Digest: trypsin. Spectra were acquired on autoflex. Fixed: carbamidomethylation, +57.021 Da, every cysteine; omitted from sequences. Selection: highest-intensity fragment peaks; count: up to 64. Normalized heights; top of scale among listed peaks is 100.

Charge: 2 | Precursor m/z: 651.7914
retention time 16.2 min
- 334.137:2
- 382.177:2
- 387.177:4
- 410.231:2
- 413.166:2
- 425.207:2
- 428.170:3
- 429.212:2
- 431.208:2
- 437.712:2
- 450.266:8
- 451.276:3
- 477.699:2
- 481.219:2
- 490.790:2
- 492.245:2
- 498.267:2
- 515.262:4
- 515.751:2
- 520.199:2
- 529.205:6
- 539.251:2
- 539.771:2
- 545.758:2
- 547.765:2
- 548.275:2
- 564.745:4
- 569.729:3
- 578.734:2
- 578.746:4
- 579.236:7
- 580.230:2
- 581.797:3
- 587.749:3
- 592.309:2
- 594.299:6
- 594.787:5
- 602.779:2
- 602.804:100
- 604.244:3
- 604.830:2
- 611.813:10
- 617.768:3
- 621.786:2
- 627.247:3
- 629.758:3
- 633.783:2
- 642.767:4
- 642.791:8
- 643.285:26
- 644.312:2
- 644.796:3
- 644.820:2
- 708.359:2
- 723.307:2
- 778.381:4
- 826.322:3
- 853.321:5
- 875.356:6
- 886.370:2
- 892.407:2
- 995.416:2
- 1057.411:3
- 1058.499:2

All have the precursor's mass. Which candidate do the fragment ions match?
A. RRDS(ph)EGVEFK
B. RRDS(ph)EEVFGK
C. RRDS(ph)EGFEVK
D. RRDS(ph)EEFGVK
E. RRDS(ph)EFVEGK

The answer is D. The b and y ion matches total 3 for A, 5 for B, 5 for C, 7 for D and 3 for E.

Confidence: near certain
Fragment ions: 334.137 int EFG; 410.231 b3-18; 450.266 y4; 520.199 b8-18^2+; 529.205 b8^2+; 564.745 y9-18^2+; 569.729 b9-18^2+; 578.746 b9^2+; 602.804 precursor-98^2+; 642.791 precursor-18^2+; 643.285 precursor-17^2+; 708.359 y6; 853.321 b6; 875.356 y7; 892.407 y8-98; 1057.411 b8; 1058.499 b9-98